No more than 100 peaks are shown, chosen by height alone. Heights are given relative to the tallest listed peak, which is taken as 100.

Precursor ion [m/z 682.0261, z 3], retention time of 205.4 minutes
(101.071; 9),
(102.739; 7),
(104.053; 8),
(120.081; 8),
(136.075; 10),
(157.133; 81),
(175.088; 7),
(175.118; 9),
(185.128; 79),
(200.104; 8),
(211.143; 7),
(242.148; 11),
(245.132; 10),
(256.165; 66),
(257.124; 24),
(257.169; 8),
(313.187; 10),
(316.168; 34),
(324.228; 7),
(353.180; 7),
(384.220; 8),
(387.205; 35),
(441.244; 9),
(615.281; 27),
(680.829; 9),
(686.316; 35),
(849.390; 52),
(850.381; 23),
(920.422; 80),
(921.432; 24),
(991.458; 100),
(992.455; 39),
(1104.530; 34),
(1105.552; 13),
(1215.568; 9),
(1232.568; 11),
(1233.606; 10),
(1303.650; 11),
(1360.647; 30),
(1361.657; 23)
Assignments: y9 (991.458) | a2 (157.133) | y8 (920.422) | b2 (185.128) | b3 (256.165) | y7 (849.390) | y9 M+1 (992.455) | y6 (686.316) | b4 (387.205) | internal LAM (316.168) | y10 (1104.530) | y13 (1360.647) | y5 (615.281) | y8 M+1 (921.432) | internal GAQ (257.124) | y13 M+1 (1361.657) | y12 (1303.650) | internal QL (242.148) | internal ML (245.132) | imm. Y (136.075) | internal AQL (313.187) | y1 (175.118) | imm. Q (101.071) | y11-NH3 (1215.568) | internal AQLA (384.220) | imm. M (104.053) | b3 M+1 (257.169) | internal AQ (200.104)
Potential peptides:
- ALAMLALGAQLAAYASSHER - firm, 99%
Modifications: none | Molecular formula: C89H146N26O27S | Monoisotopic mass: 2043.0571 Da | Share of listed intensity explained: 88% | Backbone bonds with an ion: 12 of 19 | Observed mass: 2043.056 Da

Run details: The digest was prepared with trypsin. Mass spectrometer: Q Exactive.